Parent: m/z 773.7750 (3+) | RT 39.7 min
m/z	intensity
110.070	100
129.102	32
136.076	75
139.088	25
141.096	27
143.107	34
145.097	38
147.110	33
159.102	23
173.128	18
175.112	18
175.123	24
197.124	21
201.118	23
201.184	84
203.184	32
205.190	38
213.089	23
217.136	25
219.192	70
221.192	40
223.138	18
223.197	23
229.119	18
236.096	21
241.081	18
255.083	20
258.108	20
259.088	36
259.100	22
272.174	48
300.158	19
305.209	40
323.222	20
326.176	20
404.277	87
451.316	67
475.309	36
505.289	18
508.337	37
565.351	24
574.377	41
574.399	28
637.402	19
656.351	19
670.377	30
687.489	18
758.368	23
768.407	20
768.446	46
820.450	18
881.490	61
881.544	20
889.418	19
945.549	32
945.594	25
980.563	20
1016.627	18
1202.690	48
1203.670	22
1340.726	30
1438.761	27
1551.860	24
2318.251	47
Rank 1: [iTRAQ8plex]-VAVLEEAGEHVLMEGK[iTRAQ8plex] (90%)
Chemical formula: C88[13C]14H171N25[15N]2O31S
Backbone bonds with an ion: 9 of 15
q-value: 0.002
Protein: CS domain-containing protein (NUDCD3, A0ABI7XQ63)
Position in protein: 220-235
Organism: Felis catus
What each peak is: 451.32 is y1, 508.34 is y2, 768.41 is y4, 881.49 is y5, 980.56 is y6, 404.28 is b1, 475.31 is b2, 574.38 is b3, 945.55 is b6, 1438.76 is b11, 1551.86 is b12, 258.11 is int(EAG), 110.07 is immonium H, 305.21 is intact tag

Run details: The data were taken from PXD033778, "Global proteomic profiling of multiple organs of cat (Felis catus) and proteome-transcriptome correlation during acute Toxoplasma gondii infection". This one is from Felis catus. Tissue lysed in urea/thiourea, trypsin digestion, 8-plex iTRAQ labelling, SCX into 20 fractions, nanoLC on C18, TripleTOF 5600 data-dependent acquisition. Sample conditions: time: 7 days post-infection. Protease: trypsin. Measured on TripleTOF 5600.